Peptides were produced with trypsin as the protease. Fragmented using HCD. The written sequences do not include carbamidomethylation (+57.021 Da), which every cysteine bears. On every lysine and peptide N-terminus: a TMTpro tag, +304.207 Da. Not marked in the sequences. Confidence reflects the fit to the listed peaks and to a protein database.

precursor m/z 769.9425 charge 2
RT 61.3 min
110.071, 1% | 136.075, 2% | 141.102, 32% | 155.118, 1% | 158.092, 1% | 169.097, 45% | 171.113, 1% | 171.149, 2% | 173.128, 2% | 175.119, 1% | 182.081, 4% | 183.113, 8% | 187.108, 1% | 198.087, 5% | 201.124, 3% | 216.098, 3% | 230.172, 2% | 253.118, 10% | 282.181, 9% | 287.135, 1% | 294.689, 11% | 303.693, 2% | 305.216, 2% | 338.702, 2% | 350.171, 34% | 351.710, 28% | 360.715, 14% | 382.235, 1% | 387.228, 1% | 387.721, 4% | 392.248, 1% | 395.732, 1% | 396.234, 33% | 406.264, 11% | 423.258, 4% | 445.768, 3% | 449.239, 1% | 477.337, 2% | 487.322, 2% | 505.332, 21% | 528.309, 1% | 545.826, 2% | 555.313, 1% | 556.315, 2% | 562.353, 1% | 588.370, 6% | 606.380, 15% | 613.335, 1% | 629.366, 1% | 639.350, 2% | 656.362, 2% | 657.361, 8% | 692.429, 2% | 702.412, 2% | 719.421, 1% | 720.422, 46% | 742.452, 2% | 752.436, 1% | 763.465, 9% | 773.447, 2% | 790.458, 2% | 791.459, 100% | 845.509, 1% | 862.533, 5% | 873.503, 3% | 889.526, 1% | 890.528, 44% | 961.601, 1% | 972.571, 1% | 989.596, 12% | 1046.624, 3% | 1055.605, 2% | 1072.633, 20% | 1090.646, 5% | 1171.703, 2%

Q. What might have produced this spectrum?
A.
1. TVTNAVVTVPAY (99%)

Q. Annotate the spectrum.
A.
y1	182.081
y2	253.118
y3	350.171
y4	449.239
b1	406.264
b2	505.332
b3	606.380
b4	720.422
b5	791.459
b6	890.528
b7	989.596
b8	1090.646
b2-H2O	487.322
b3-H2O	588.370
b4-H2O	702.412
b5-H2O	773.447
b6-NH3	873.503
b7-NH3	972.571
b8-H2O	1072.633
b9-H2O	1171.703
a2	477.337
a4	692.429
a5	763.465
a6	862.533
a7	961.601
internal-PA-CO	141.102
internal-PA	169.097
internal-AV	171.113
internal-VT-CO	173.128
internal-VT-H2O	183.113
internal-TN-H2O	198.087
internal-VT	201.124
internal-TN	216.098
internal-TNA	287.135
immonium Y	136.075
whole tag	305.216

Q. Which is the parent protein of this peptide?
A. Heat shock cognate 71 kDa protein (HSPA8, P11142), residues 138 to 149.

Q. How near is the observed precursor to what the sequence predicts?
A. theoretical_mz=769.9411; error=+1.8 ppm.

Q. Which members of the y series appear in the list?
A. y1, y2, y3 and y4.